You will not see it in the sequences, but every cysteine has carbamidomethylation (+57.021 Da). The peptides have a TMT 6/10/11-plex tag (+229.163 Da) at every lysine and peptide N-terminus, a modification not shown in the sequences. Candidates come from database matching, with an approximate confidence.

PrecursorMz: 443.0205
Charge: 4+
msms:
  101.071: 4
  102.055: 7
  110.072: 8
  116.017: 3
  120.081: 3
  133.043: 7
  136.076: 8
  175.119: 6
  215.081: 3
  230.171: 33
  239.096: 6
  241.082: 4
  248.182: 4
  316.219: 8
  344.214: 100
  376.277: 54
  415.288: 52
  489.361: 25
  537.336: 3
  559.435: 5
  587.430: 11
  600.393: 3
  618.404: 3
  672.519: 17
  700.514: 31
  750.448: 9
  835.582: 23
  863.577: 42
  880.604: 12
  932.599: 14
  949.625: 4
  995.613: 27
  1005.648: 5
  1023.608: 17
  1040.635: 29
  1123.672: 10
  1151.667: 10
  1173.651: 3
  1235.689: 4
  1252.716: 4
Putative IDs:
- KLYCQELK (prob. 0.99)
Formula: C72[13C]12H140N15[15N]3O20S | Calculated mass: 1768.0526 Da | Precursor error: +0.2 ppm | Bond coverage: 7 of 7 | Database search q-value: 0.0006 | From protein: Guanine nucleotide-binding protein-like 3 (GNL3, Q9BVP2) | Location: 128-135 | Taxon: Homo sapiens | Stretches of unproven order: none
Annotated peaks: y1 = 376.277; b3 = 863.577; whole tag = 230.171; b2 = 700.514; a4 = 995.613; y2 = 489.361; a3 = 835.582; b4 = 1023.608; a2 = 672.519; b1 = 587.430; b5 = 1151.667; a5 = 1123.672; imm(Y) = 136.076; imm(E) = 102.055; imm(C(cam)) = 133.043; a1 = 559.435; imm(Q) = 101.071; y3 = 618.404; y3-H2O = 600.393

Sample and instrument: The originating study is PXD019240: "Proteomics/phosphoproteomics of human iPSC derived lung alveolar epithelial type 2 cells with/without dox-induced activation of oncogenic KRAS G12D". Sample organism: Homo sapiens. Recorded for this sample: strain: iPSC line with NKX2-1 GFP and SFTPC tdTomato reporters; material: iPSC-derived alveolar epithelial type 2 cells; genotype: doxycycline-inducible KRAS G12D in AAVS1; extract: whole proteome; tmt mix: doxycycline vs vehicle. Digestion: trypsin. Run on Q Exactive HF-X. Peaks come from MaxQuant's processed lists, in which most multiply charged fragments are given as 1+.